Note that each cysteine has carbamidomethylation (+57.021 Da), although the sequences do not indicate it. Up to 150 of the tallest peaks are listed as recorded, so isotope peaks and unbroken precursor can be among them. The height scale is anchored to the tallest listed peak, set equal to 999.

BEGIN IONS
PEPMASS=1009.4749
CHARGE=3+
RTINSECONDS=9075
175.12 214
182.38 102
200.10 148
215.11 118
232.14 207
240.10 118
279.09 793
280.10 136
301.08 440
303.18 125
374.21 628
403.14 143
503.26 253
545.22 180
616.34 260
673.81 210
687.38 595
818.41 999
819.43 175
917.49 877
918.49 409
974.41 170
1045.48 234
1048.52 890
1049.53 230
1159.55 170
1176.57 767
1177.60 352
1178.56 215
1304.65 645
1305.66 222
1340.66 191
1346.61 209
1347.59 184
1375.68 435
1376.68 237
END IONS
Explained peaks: 175.12 -> y1, 232.14 -> y2, 303.18 -> y3, 374.21 -> y4, 503.26 -> y5, 616.34 -> y6, 687.38 -> y7, 818.41 -> y8, 917.49 -> y9, 1048.52 -> y10, 1176.57 -> y11, 1304.65 -> y12, 1375.68 -> y13, 545.22 -> b6, 974.41 -> b10, 1346.61 -> b14, 215.11 -> y2-NH3, 1159.55 -> y11-NH3, 200.10 -> int. AQ, 403.14 -> int. TGED, 918.49 -> y9 iso1, 1049.53 -> y10 iso1, 1305.66 -> y12 iso1, 1376.68 -> y13 iso1
Proposed peptides:
1. AATGEDPQGFAMLGYAAAQQMVMALEAAGR	99%
Bonds covered: 16 of 29
Protein match: Branched-chain amino acid ABC transporter, periplasmic substrate-binding protein (SPO1846, Q5LSC2)
Residues: 303-332
Protein's organism: Ruegeria pomeroyi
Order not shown by the fragments: A1-D6, P7-F10, A11-G14, Y15-A17

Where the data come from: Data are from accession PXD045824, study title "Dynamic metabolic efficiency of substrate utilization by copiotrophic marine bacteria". Species listed for the study: Alteromonas macleodii and Ruegeria pomeroyi DSS-3. Proteins were digested with trypsin. Instrument of acquisition: Orbitrap Fusion.